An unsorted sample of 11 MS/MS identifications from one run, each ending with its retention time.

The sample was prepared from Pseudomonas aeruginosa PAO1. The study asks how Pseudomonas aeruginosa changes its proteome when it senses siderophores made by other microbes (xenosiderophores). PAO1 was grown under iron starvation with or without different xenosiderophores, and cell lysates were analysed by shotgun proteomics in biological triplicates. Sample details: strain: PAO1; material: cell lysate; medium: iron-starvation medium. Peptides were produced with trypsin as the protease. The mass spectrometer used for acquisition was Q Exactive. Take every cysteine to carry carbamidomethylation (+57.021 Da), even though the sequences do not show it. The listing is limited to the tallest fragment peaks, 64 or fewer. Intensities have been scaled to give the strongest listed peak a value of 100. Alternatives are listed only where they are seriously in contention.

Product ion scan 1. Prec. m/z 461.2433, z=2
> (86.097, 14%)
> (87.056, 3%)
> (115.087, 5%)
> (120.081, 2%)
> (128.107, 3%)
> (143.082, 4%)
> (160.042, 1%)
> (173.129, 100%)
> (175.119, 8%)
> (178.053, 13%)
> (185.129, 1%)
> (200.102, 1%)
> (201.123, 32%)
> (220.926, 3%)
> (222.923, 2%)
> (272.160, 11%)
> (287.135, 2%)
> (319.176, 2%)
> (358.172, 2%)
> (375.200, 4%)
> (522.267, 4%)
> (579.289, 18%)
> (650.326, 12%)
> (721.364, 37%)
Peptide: SIAAGFAER - high
Marked peaks: 173.129 a(2), 721.364 y(7), 201.123 b(2), 579.289 y(5), 86.097 Imm-L/I, 650.326 y(6), 272.160 b(3), 175.119 y(1), 115.087 int AA-CO, 375.200 y(3), 522.267 y(4), 143.082 int AA, 358.172 y(3)-NH3, 120.081 Imm-F, 287.135 y(2)-NH3, 185.129 int IA, 200.102 int AAG
RT (min): 61.0

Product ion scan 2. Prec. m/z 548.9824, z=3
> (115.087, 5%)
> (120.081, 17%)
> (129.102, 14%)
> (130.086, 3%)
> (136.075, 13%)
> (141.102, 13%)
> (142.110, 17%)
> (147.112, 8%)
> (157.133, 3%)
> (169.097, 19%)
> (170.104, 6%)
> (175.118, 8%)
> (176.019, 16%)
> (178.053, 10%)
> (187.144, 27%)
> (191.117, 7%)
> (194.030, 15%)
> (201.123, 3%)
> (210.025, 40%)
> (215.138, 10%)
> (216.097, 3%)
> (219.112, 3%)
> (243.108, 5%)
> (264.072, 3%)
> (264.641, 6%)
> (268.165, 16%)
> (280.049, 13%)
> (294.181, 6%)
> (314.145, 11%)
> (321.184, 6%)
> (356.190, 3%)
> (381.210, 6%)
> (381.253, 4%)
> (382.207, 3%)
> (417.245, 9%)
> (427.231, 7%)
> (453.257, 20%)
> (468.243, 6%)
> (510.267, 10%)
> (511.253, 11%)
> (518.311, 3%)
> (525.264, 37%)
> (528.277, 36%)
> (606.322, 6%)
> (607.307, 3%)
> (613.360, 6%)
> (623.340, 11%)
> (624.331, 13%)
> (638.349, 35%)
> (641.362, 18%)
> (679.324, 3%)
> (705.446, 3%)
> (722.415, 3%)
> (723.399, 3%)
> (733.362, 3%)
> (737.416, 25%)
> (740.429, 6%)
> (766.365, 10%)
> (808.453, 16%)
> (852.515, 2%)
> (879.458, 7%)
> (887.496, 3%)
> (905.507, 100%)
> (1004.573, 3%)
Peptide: TLANQIVPAVLGSSFK - high
Marked peaks: 905.507 y(9), 525.264 y(5), 528.277 b(5), 638.349 y(6), 187.144 a(2), 737.416 y(7), 453.257 y(9)²⁺, 169.097 int PA, 641.362 b(6), 120.081 Imm-F, 268.165 b(3)-H2O, 808.453 y(8), 129.102 y(1)-H2O, 624.331 b(6)-NH3, 141.102 int PA-CO, 314.145 int ANQ, 511.253 b(5)-NH3, 510.267 b(5)-H2O, 215.138 b(2), 147.112 y(1), 427.231 int LANQ, 740.429 b(7), 468.243 y(4), 613.360 a(6), 381.210 y(3), 294.181 y(2), 243.108 int NQ, 723.399 b(7)-NH3, 1004.573 y(10), 887.496 y(9)-H2O, 722.415 b(7)-H2O, 382.207 b(4)-H2O, 356.190 int NQI, 130.086 y(1)-NH3
RT (min): 118.2

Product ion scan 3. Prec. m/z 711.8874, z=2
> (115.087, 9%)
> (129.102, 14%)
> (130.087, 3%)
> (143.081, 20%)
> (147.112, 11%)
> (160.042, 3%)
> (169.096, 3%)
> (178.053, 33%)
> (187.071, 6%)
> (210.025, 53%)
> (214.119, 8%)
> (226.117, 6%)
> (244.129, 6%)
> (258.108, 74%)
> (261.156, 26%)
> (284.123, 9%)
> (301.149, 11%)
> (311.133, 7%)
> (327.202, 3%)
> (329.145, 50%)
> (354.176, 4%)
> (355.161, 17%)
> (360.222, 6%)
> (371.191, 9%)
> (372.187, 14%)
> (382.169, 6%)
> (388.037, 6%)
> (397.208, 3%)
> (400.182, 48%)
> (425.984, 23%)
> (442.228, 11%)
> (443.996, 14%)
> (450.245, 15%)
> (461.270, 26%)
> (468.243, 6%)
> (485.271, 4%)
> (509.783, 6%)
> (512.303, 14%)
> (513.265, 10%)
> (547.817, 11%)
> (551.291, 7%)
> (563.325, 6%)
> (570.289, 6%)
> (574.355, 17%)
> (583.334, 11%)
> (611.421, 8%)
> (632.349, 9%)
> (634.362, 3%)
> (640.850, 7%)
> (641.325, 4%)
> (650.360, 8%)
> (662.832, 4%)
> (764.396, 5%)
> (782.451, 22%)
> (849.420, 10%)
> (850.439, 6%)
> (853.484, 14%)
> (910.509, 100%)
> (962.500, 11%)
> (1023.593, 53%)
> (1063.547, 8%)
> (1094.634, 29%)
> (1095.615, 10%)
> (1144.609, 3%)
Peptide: AADAALGAAHITVNK - high
Marked peaks: 910.509 y(9), 258.108 b(3), 1023.593 y(10), 329.145 b(4), 400.182 b(5), 1094.634 y(11), 461.270 y(4), 261.156 y(2), 782.451 y(7), 143.081 b(2), 574.355 y(5), 129.102 y(1)-H2O, 512.303 y(10)²⁺, 372.187 a(5), 853.484 y(8), 547.817 y(11)²⁺, 301.149 a(4), 583.334 y(12)²⁺, 962.500 b(11), 147.112 y(1), 849.420 b(10), 513.265 b(6), 371.191 int DAAL, 115.087 a(2), 214.119 int VN, 1063.547 b(12), 640.850 y(13)²⁺, 311.133 b(4)-H2O, 187.071 int AD, 360.222 y(3), 570.289 b(7), 382.169 b(5)-H2O, 244.129 y(2)-NH3, 641.325 b(8), 485.271 a(6), 1144.609 b(13)-H2O, 130.087 y(1)-NH3
RT (min): 65.8

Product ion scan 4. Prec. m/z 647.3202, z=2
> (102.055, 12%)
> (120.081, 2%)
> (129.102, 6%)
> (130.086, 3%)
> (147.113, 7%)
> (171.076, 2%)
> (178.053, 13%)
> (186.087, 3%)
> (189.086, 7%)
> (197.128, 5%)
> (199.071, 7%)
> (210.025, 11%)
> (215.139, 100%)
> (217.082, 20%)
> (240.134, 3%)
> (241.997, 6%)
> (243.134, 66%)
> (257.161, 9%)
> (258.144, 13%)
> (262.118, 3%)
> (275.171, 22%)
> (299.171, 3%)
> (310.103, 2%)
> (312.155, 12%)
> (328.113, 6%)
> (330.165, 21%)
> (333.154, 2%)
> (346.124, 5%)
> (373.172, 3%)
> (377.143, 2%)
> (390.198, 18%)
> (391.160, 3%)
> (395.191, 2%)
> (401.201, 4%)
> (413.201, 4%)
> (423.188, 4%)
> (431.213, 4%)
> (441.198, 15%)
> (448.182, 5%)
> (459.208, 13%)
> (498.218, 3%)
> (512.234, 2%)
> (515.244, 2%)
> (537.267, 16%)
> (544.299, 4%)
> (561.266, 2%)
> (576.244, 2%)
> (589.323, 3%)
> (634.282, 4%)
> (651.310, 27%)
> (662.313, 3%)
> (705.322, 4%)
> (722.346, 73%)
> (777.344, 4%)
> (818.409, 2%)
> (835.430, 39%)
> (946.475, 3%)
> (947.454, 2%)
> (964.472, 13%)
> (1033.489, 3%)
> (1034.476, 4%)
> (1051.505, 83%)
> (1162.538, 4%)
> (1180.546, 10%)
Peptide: LESEIANFDQK - high
Marked peaks: 215.139 a(2), 1051.505 y(9), 722.346 y(6), 243.134 b(2), 835.430 y(7), 651.310 y(5), 275.171 y(2), 330.165 b(3), 217.082 int ES, 390.198 y(3), 537.267 y(4), 441.198 b(4)-H2O, 258.144 y(2)-NH3, 964.472 y(8), 459.208 b(4), 102.055 Imm-E, 312.155 b(3)-H2O, 1180.546 y(10), 257.161 y(2)-H2O, 147.113 y(1), 189.086 int ES-CO, 199.071 int ES-H2O, 129.102 y(1)-H2O, 328.113 int ESE-H2O, 448.182 int ANFD, 346.124 int ESE, 431.213 a(4), 1034.476 y(9)-NH3, 634.282 y(5)-NH3, 705.322 y(6)-NH3, 1162.538 y(10)-H2O, 401.201 int SEIA, 130.086 y(1)-NH3, 186.087 int AN, 373.172 y(3)-NH3, 299.171 int IAN, 391.160 int FDQ, 262.118 int NF, 1033.489 y(9)-H2O, 947.454 y(8)-NH3, 377.143 int NFD, 333.154 int ANF, 818.409 y(7)-NH3, 120.081 Imm-F
RT (min): 76.2

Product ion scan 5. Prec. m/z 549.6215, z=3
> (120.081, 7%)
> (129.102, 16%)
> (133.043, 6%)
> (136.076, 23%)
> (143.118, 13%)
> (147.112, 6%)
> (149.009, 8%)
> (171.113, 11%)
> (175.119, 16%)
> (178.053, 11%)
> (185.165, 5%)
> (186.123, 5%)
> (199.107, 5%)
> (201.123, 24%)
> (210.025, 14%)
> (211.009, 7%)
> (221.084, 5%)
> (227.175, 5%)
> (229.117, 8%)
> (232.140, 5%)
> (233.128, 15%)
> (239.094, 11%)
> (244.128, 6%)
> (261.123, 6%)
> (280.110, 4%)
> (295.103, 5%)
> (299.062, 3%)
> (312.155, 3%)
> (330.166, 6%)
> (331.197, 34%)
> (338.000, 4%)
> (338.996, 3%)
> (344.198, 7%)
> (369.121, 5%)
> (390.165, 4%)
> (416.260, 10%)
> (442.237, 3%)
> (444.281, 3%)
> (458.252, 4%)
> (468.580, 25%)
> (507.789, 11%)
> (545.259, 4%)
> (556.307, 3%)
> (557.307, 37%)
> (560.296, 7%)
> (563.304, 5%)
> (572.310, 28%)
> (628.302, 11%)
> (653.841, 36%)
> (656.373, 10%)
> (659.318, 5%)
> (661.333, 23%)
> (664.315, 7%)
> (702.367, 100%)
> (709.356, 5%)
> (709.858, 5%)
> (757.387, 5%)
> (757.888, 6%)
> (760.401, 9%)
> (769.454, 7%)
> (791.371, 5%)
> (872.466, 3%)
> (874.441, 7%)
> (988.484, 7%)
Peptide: SGVPYEVLDRDGIAR - high
Marked peaks: 702.367 y(12)²⁺, 653.841 y(11)²⁺, 572.310 y(10)²⁺, 468.580 y(12)³⁺, 136.076 Imm-Y, 175.119 y(1), 507.789 y(9)²⁺, 416.260 y(4), 344.198 y(6)²⁺, 244.128 b(3), 563.304 y(10)-H2O²⁺, 390.165 int PYE, 458.252 y(8)²⁺, 442.237 int RDGI
RT (min): 93.8

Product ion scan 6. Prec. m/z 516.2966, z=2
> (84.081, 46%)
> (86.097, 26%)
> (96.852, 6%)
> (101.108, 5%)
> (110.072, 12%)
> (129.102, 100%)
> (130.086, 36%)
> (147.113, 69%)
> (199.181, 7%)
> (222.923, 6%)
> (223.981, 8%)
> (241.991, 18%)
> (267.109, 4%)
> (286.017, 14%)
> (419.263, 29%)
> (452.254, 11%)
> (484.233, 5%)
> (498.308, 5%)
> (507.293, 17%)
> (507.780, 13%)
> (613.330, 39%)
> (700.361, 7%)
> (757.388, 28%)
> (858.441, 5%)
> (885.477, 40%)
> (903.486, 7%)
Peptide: IIRDDSGKK - high
Marked peaks: 129.102 y(1)-H2O, 147.113 y(1), 84.081 Imm-K-NH3, 885.477 b(8), 613.330 b(5), 130.086 y(1)-NH3, 419.263 y(4), 757.388 b(7), 86.097 Imm-L/I, 507.293 parent-H2O²⁺, 507.780 parent-NH3²⁺, 199.181 a(2), 700.361 b(6), 101.108 Imm-K, 498.308 b(4)
RT (min): 17.6

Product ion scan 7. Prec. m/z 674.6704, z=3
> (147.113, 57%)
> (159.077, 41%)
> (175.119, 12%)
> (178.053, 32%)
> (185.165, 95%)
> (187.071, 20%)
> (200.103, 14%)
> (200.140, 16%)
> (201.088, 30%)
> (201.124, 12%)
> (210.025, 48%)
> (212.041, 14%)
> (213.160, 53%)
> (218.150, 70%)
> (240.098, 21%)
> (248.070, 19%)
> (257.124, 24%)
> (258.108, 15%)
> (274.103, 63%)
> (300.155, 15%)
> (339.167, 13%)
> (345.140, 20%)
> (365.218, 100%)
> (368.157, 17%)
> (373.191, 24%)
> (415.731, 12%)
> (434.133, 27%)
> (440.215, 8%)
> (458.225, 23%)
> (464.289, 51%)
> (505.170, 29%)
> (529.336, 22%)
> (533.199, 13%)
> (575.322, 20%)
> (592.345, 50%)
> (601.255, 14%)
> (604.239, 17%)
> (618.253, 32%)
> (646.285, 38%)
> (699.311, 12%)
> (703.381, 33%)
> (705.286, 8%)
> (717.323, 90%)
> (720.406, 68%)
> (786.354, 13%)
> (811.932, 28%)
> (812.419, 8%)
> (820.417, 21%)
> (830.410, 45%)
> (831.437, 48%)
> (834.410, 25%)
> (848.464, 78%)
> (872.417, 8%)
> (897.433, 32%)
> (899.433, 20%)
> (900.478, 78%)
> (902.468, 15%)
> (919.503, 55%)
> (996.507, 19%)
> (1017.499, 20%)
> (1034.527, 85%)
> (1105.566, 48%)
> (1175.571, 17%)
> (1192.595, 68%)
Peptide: IVCSGEALSADAQQQVFAK - high
Marked peaks: 365.218 y(3), 185.165 a(2), 717.323 b(7), 1034.527 y(9), 848.464 y(7), 218.150 y(2), 1192.595 y(11), 720.406 y(6), 274.103 int SGE, 147.113 y(1), 919.503 y(8), 213.160 b(2), 464.289 y(4), 592.345 y(5), 831.437 y(7)-NH3, 1105.566 y(10), 830.410 b(8), 159.077 int SA, 646.285 b(6), 703.381 y(6)-NH3, 201.088 int EA, 434.133 int CSGE, 373.191 b(3), 257.124 int QQ, 240.098 int GEA-H2O, 899.433 b(9)-H2O, 575.322 y(5)-NH3, 187.071 int GE, 1017.499 y(9)-NH3, 345.140 int SGEA, 248.070 int CS, 1175.571 y(11)-NH3, 200.140 y(2)-H2O, 902.468 y(8)-NH3, 258.108 int GEA, 200.103 int AQ, 699.311 b(7)-H2O, 201.124 y(2)-NH3
RT (min): 90.7

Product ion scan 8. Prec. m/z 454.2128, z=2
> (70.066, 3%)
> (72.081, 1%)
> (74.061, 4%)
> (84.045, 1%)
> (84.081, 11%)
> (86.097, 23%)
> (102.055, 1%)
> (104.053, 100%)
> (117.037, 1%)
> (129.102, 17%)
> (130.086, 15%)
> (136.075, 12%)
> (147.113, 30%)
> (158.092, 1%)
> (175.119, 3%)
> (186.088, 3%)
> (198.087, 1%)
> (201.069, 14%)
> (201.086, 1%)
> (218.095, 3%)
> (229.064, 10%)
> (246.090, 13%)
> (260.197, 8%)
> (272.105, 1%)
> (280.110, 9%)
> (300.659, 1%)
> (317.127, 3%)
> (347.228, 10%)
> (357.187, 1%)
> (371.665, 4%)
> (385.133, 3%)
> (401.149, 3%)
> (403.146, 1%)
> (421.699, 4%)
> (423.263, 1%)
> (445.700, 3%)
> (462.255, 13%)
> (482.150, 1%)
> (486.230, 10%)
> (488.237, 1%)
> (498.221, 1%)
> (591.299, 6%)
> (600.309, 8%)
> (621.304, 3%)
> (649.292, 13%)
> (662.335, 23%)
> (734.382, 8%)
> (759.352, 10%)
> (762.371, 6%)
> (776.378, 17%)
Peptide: MNAEDSLK - high
Marked peaks: 104.053 Imm-M, 147.113 y(1), 662.335 y(6), 86.097 Imm-L/I, 776.378 y(7), 129.102 y(1)-H2O, 130.086 y(1)-NH3, 246.090 b(2), 462.255 y(4), 84.081 Imm-K-NH3, 759.352 y(7)-NH3, 229.064 b(2)-NH3, 347.228 y(3), 260.197 y(2), 591.299 y(5), 317.127 b(3), 445.700 parent-NH3²⁺, 218.095 a(2), 186.088 int NA, 201.086 int AE, 102.055 Imm-E, 84.045 Imm-E-H2O, 158.092 int NA-CO, 403.146 int AEDS
Likely interfering peptide: RAEEYLK (2+), giving 357.187 b(3), 423.263 y(3), 486.230 b(4), 649.292 b(5)
RT (min): 41.7

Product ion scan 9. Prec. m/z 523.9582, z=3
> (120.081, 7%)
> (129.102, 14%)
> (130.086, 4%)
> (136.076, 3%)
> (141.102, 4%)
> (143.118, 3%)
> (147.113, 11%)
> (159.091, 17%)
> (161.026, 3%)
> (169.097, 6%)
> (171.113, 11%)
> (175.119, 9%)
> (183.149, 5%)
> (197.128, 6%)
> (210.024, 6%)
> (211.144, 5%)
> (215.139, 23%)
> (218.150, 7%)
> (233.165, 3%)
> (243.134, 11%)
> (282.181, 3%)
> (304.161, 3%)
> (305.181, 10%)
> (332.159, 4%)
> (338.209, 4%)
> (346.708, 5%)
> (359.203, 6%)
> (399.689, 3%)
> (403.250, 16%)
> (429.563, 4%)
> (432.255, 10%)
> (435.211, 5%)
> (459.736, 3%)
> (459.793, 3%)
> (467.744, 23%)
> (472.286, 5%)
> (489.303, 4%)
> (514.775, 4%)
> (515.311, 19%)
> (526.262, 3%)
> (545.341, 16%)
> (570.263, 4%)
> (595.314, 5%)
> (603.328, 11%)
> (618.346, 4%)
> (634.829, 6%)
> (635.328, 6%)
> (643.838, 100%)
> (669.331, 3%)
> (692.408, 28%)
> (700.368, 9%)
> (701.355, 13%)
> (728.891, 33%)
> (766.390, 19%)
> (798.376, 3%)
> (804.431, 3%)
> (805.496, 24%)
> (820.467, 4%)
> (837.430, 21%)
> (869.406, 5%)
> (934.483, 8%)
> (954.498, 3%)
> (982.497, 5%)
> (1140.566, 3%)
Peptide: IGIPSRNDVEALSAK - high
Marked peaks: 643.838 y(12)²⁺, 728.891 y(14)²⁺, 129.102 y(1)-H2O, 147.113 y(1), 171.113 b(2), 305.181 y(3), 218.150 y(2), 635.328 y(12)-NH3²⁺, 634.829 y(12)-H2O²⁺, 595.314 y(11)²⁺, 489.303 y(5), 570.263 int PSRND, 130.086 y(1)-NH3, 618.346 y(6), 429.563 y(12)³⁺, 143.118 a(2), 669.331 int PSRNDV
RT (min): 85.1

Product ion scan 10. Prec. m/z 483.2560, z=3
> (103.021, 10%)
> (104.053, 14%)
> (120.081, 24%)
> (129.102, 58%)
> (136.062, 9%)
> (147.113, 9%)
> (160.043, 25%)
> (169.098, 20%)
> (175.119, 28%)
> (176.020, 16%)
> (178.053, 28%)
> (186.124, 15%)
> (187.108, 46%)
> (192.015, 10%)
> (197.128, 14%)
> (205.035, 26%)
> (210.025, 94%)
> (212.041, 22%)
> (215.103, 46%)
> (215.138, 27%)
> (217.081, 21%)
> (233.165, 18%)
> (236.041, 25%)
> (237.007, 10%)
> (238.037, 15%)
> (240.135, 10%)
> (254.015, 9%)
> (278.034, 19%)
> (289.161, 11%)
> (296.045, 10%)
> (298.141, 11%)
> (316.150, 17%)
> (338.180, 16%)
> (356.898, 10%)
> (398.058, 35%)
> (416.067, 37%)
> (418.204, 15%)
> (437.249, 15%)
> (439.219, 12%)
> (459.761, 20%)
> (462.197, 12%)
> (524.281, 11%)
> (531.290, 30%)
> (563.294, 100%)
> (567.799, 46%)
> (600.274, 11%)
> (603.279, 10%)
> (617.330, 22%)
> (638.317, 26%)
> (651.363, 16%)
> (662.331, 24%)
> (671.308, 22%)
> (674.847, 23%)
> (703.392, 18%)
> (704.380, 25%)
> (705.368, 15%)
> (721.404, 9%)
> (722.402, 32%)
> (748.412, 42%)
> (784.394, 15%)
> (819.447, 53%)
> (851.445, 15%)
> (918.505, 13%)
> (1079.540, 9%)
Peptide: VDVSEVAGKPGAYR - high
Marked peaks: 563.294 y(5), 819.447 y(8), 567.799 y(11)²⁺, 187.108 a(2), 215.103 b(2), 748.412 y(7), 175.119 y(1), 674.847 y(13)²⁺, 617.330 y(12)²⁺, 459.761 y(9)²⁺, 316.150 int VSE, 338.180 y(2), 524.281 y(10)²⁺, 298.141 int VSE-H2O
RT (min): 64.8

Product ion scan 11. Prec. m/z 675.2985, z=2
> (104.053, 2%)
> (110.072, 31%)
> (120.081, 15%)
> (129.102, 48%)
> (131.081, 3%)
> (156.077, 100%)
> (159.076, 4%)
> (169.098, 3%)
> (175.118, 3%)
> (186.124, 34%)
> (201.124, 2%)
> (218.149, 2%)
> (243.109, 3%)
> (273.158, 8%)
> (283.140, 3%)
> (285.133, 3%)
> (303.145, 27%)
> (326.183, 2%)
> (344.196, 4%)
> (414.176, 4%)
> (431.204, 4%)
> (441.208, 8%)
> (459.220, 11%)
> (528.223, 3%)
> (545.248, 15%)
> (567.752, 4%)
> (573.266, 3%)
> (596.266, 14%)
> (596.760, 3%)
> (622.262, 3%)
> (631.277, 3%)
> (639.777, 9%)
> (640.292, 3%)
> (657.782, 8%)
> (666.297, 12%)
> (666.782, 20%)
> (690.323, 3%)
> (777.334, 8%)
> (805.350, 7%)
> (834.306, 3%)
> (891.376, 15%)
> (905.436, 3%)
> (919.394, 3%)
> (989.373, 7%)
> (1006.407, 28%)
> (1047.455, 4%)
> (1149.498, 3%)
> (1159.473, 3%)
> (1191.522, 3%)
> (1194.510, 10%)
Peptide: ASGKDNTMNQFH - high
Marked peaks: 156.077 y(1), 186.124 int GK, 110.072 Imm-H, 1006.407 y(8), 303.145 y(2), 666.782 parent-NH3²⁺, 891.376 y(7), 545.248 y(4), 120.081 Imm-F, 596.266 y(10)²⁺, 666.297 parent-H2O²⁺, 459.220 b(5), 1194.510 b(11), 639.777 y(11)²⁺, 441.208 b(5)-H2O, 777.334 y(6), 273.158 int SGK, 989.373 y(8)-NH3, 805.350 b(8), 344.196 b(4), 1047.455 b(10), 431.204 y(3), 159.076 b(2), 567.752 y(9)²⁺, 414.176 y(3)-NH3, 243.109 int NQ, 919.394 b(9), 1191.522 y(10), 528.223 y(4)-NH3, 285.133 y(2)-H2O, 573.266 b(6), 131.081 a(2), 326.183 b(4)-H2O, 104.053 Imm-M
RT (min): 40.2